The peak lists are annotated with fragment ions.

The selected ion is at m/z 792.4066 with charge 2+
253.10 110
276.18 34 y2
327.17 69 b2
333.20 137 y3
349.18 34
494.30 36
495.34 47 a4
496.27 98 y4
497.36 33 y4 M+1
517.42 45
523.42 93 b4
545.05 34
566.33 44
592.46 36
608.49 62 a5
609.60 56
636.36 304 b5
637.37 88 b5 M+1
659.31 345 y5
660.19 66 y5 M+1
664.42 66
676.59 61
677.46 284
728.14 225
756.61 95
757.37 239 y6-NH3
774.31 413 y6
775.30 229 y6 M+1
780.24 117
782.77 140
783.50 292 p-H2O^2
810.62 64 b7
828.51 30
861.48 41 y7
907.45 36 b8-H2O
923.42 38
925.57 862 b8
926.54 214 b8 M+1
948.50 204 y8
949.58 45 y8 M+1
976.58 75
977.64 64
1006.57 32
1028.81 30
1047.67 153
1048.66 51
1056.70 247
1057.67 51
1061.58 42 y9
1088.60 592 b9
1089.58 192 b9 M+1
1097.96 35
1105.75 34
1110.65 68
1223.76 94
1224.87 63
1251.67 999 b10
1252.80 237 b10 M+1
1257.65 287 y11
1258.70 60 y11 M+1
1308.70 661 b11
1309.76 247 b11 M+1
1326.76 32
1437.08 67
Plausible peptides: {"[+57.0215]-IRPVISSDYYGKE": "70%"}

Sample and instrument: The sample material stems from Staphylococcus aureus subsp. aureus str. Newman. Sample conditions: strain: Newman; material: cells; medium: chemically defined medium without methionine; treatment: methionine addition after methionine deprivation; dose: 10 mM methionine. Digestion: trypsin. Fragments were measured at unit resolution, so match them within 0.5 m/z.